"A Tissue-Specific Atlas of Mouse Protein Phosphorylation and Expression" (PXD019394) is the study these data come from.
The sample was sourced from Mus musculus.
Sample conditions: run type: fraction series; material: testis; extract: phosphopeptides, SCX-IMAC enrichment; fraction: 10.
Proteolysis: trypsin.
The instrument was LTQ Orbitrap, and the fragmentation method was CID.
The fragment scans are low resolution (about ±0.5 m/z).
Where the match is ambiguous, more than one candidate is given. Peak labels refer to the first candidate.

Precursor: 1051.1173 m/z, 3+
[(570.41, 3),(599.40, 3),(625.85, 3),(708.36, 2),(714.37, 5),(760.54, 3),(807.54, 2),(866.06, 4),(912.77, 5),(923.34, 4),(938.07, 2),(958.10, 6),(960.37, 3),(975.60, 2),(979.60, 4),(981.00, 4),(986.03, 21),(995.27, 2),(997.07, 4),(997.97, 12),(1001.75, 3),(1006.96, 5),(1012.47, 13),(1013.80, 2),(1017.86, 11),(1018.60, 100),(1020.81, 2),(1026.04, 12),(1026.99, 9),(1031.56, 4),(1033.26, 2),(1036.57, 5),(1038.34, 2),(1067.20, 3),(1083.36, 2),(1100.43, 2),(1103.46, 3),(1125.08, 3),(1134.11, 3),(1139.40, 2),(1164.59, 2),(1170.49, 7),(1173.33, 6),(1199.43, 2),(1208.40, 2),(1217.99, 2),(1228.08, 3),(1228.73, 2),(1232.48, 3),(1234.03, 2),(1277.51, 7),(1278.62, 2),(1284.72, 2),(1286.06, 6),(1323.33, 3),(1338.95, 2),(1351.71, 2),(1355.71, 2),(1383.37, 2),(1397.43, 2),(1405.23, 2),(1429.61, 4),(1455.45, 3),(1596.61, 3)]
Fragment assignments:
- y6, 708.36
- y7, 807.54
- y15++, 866.06
- b5, 599.40
- b6, 714.37
- b24++, 1429.61
- y20-H3PO4++, 1170.49
- y21-H3PO4++, 1228.08
- b10-H3PO4, 1208.40
- b17-H3PO4++, 986.03
- b16-H2O++ or y17-H2O++, 997.97
- prec-H3PO4+++, 1018.60
Best hit: LKLEDDS[Phospho]EES[Phospho]DAEFDEGFKVPGFLFK - secure
Mods: phosphorylation on S7 and phosphorylation on S10; Precursor error: -3.1 ppm; Intensity explained: 46%; Bond coverage: 6 of 25; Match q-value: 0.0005; Taxon: Mus musculus; Observed mass: 3150.330 Da